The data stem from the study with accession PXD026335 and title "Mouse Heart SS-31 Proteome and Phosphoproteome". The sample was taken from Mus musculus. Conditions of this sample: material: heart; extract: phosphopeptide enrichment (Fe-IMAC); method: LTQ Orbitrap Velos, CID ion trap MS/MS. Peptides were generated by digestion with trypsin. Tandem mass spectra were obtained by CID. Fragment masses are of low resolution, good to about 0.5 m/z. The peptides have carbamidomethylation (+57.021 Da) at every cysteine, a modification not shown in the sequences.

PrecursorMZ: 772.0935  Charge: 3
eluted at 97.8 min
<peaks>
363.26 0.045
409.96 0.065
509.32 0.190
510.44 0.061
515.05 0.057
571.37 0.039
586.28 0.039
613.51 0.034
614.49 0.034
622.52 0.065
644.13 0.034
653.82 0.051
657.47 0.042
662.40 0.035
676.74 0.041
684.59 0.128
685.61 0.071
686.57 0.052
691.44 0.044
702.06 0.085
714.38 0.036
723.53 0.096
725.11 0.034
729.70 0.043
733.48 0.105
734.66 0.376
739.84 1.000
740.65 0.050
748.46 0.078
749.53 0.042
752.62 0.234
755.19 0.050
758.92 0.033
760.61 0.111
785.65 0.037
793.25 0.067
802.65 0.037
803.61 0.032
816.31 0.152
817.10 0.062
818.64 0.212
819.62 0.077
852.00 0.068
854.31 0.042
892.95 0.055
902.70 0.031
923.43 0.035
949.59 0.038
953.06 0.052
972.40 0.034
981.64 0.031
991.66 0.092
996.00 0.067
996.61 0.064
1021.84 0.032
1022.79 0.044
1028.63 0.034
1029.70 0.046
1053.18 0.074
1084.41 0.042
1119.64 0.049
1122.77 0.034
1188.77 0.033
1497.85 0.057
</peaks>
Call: IPISTTAPPIQS[+79.9663]PLPVIPHQK [99%]
Calculated monoisotopic mass: 2313.2498 Da | Error: +3.8 ppm | Protein: LIM domain-binding protein 3 (Ldb3, Q9JKS4) | Location: 87-107 | Organism: Mus musculus | Specificity: one end was not made by the enzyme
Ion assignments: 509.32 y4, 510.44 y4 13C, 515.05 y9(2+), 622.52 y5, 662.40 y11(2+), 684.59 b7, 685.61 b7 13C, 702.06 y20-H3PO4(3+) or y19(3+), 734.66 y20(3+), 739.84 precursor-H3PO4(3+), 802.65 y15-H3PO4(2+), 816.31 y14(2+), 818.64 y7, 819.62 y7 13C, 991.66 b10, 1188.77 b12-H3PO4